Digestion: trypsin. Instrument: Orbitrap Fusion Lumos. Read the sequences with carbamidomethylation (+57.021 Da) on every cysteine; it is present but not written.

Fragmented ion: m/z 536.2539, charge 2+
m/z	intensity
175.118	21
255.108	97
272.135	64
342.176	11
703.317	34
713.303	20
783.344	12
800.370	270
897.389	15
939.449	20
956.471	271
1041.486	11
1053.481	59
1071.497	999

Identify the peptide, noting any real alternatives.
DRPPCSPSR 0.99

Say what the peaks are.
y1 175.118
b2-NH3 255.108
b2 272.135
y3-NH3 342.176
y6 703.317
b6 713.303
y7-NH3 783.344
y7 800.370
b8 897.389
y8-NH3 939.449
y8 956.471
precursor 1071.497

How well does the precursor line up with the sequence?
The m/z calculates to 536.2536, so the error is +0.5 ppm.